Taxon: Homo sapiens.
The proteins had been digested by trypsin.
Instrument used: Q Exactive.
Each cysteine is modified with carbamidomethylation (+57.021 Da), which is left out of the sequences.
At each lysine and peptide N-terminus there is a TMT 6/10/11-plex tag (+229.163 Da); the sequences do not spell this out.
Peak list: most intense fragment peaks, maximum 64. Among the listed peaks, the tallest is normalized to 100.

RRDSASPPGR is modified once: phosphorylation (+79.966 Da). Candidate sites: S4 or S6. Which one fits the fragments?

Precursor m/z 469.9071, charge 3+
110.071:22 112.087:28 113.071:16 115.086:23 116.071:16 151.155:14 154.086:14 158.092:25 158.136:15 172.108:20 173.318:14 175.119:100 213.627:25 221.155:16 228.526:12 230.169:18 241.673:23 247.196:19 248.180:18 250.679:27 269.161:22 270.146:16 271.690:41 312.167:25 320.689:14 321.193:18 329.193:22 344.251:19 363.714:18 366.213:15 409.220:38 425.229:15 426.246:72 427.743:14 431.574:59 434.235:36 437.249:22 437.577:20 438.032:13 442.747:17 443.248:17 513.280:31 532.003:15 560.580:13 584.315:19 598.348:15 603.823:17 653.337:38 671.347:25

Ion evidence (y5 at 513.280 and y6 at 584.315) fits S4, not S6. Position of the modification: S4. Written out: RRDS(ph)ASPPGR.

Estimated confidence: very high
Identified fragments: y1 175.119; y3 329.193; y4 426.246; y4^2+ 213.627; y5 513.280; y6 584.315; b2^2+ 271.690; y1-17 158.092; y3-17 312.167; y4-17 409.220; y7-98 653.337; b3-17^2+ 320.689; b4-98^2+ 363.714; b6-98^2+ 442.747; precursor-98^3+ 437.249; R-17 immonium 112.087; cleaved tag 230.169; b6-98^2+ M+1 443.248